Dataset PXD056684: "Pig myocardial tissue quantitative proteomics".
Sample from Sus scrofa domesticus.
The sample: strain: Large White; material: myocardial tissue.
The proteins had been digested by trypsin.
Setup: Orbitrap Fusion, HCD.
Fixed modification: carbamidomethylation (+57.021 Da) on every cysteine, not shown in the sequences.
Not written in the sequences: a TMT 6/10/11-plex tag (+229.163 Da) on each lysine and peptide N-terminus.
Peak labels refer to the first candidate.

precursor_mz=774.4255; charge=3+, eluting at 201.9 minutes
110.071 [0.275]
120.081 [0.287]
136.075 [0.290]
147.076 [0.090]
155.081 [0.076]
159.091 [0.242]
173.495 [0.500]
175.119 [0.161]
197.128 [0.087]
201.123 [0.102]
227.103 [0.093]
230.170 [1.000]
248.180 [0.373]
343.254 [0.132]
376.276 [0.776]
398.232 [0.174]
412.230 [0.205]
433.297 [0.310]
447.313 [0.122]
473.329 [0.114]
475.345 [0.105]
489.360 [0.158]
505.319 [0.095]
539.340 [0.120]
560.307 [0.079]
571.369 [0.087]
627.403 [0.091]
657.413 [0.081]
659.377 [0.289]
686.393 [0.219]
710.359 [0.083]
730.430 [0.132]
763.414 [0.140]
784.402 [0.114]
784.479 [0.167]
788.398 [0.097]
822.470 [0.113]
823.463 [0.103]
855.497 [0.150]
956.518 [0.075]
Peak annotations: y1 +K 376.276, y2 +G 433.297, y5 +SQD 763.414, b3 +CGL 560.307, b4 +V 659.377, b6 +PV 855.497, imm(Y) 136.075, tag ion 230.170
Likeliest peptide: CGLVPVLAENYLSQDGK
P(correct): 90%
Modified residues: only the fixed ones
Elemental formula: C97[13C]8H171N23[15N]2O31S
Theoretical neutral mass: 2320.2503 Da
Mass error: +1.9 ppm
Explained intensity: 38%
Backbone bonds with an ion: 6 of 16
Measured neutral mass: 2320.255 Da
Residues whose order the peaks leave open: C1-L3, P5-V6, L7-L12, S13-D15